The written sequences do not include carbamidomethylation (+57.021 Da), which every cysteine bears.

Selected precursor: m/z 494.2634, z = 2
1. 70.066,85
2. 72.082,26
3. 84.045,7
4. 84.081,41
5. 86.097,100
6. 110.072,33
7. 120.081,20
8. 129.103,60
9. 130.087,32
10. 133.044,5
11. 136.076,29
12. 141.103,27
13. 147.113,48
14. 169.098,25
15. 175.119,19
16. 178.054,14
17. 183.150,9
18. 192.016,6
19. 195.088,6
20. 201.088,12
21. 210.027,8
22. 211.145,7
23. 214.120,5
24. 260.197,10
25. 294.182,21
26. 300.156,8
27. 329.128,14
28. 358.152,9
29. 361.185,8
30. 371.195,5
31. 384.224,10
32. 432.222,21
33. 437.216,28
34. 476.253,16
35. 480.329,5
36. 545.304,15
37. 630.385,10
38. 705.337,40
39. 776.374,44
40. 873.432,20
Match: IPACIAGER at M+1
Certainty: 90%
Alternatives: YGHALDALK (confidence 5%)
More than one peptide fits the precursor and some of the fragments.
PTMs: only the fixed ones
Elemental formula: C41H71N13O13S
Cleavages seen: 7 of 8
Fragment annotation for the leading candidate: 70.07 (imm. P), 84.05 (imm. E-H2O), 86.10 (imm. L/I), 133.04 (imm. C(cam)), 141.10 (internal-PA-CO), 169.10 (internal-PA), 175.12 (y1), 183.15 (a2), 211.15 (b2), 329.13 (internal-PAC), 361.19 (y3), 371.20 (internal-IAGE), 432.22 (y4), 437.22 (y8(2+)), 545.30 (y5), 705.34 (y6), 776.37 (y7), 873.43 (y8)

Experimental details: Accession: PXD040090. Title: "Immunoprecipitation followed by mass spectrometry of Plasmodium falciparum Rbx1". Derived from Plasmodium falciparum 3D7. Experimental condition: genotype: episomal PfRbx1-myc expression; treatment: Myc-Trap immunoprecipitation; extract: anti-Myc immunoprecipitate eluate. Proteins were proteolysed with trypsin. The spectra come from Q Exactive HF, and fragmentation was by HCD.